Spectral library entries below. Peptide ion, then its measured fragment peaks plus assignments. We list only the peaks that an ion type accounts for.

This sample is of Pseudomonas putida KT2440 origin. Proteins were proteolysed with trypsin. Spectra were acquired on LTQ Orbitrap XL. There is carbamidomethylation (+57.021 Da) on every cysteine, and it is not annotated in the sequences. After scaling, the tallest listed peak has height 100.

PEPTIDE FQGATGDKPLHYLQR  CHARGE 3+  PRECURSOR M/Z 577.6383
120.081 / 100.0 <Imm-F>
175.119 / 11.3 <y1>
259.107 / 7.5 <b2-NH3>
276.134 / 14.4 <b2>
303.176 / 3.4 <y2>
527.811 / 15.6 <y8++>
664.359 / 6.6 <y11++>
728.389 / 62.0 <y13++>
926.520 / 37.3 <y7>
Reliability: confident

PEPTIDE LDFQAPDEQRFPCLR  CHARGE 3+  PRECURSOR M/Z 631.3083
175.119 / 4.1 <y1>
201.123 / 13.0 <a2>
229.118 / 22.7 <b2>
276.134 / 37.7 <internal-FQ>
488.761 / 4.1 <y7++>
553.279 / 24.4 <y8++>
659.320 / 92.3 <y10++>
694.837 / 100.0 <y11++>
750.356 / 22.9 <y12-NH3++>
758.865 / 39.5 <y12++>
832.401 / 50.1 <y13++>
889.910 / 27.6 <y14++>
Reliability: confident

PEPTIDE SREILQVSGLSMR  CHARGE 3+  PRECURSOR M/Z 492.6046
175.118 / 17.2 <y1>
364.208 / 2.5 <b6++>
393.189 / 20.6 <y3>
486.266 / 42.7 <b4>
506.273 / 8.5 <y4>
563.297 / 50.9 <y5>
571.353 / 4.9 <a5>
599.350 / 53.8 <b5>
650.325 / 100.0 <y6>
699.411 / 4.8 <a6>
727.406 / 63.6 <b6>
749.396 / 32.3 <y7>
798.482 / 2.4 <a7>
826.470 / 2.2 <b7>
Reliability: confident